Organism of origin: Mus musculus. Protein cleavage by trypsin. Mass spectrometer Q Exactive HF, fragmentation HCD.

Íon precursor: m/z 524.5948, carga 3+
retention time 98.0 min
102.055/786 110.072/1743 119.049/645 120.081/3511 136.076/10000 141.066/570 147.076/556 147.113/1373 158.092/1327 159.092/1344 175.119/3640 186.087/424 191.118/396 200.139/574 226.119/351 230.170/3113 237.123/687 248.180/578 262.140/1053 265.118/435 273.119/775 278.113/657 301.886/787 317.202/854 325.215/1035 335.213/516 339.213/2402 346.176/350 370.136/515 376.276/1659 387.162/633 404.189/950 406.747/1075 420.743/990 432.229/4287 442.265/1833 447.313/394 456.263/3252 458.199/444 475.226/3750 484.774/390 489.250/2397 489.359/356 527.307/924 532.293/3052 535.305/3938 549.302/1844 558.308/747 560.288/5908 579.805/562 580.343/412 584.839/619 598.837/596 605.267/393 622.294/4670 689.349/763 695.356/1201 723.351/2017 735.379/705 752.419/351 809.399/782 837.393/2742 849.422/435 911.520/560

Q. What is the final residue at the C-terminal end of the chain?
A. R, that is, arginine.

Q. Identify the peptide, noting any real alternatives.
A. [TMT6plex]-SN[Deamidated]GAYNIFANDR
Estimated probability: 0.99

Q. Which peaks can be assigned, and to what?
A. immonium Y (136.076), b4 (560.288), y5 (622.294), b2 (432.229), y4 (475.226), y1 (175.119), immonium F (120.081), intact tag (230.170), a4 (532.293), b6 (837.393), b3 (489.250), b5 (723.351), y1-NH3 (158.092), a5 (695.356), y3 (404.189), b1 (317.202), a6 (809.399), y2-NH3 (273.119), y6 (735.379), internal YN (278.113), y3-NH3 (387.162), y4-NH3 (458.199), y7 (849.422), internal AN (186.087), y5-NH3 (605.267)

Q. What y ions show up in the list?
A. y1, y3, y4, y5, y6 and y7.

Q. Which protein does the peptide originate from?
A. Nidogen-1 (Nid1, P10493), residues 232 to 243.

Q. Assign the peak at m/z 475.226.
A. The ion at m/z 475.226 is y4, corresponding to the last 4 residues (ANDR), charge 1+.

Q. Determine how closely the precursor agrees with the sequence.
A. From the calculated m/z, 524.5932, an error of +3.0 ppm follows.